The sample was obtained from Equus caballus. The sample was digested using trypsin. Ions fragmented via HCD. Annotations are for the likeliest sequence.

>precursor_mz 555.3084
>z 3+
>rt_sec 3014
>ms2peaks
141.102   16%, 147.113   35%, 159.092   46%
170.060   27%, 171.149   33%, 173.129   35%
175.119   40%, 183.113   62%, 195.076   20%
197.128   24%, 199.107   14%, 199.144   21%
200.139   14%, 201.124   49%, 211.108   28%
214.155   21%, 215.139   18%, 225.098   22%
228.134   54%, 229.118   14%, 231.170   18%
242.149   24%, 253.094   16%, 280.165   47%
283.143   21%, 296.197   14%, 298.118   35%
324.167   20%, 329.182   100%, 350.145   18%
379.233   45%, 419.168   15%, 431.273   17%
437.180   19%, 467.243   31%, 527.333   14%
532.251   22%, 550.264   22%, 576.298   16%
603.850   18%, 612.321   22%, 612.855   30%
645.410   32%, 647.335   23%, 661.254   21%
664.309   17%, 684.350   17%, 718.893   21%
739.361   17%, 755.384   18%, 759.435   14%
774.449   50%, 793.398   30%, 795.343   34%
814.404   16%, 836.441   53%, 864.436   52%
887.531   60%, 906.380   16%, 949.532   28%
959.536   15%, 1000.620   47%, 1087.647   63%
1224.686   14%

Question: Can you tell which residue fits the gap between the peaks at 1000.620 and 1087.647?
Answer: They sit 87.027 apart, and that matches serine (S) (residue mass 87.032).

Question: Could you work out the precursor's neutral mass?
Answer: 1662.903 Da [(m/z − 1.00728) × 3].

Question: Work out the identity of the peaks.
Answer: 147.113 y1 +K | 431.273 y3 +RQ | 645.410 y5 +TL | 774.449 y6 +E | 887.531 y7 +I | 1000.620 y8 +I | 1087.647 y9 +S | 1224.686 y10 +H | 612.855 y10^2+ | 718.893 y12^2+ +PD | 228.134 b2 +IN | 664.309 b6 | 527.333 y4-NH3 | 603.850 y10-H2O^2+ | 211.108 b2-NH3 | 200.139 a2 | 350.145 int PDH | 437.180 int PDHS | 550.264 int PDHSI

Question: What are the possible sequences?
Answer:
1. INPDHSIIETLRQK (confidence 0.99)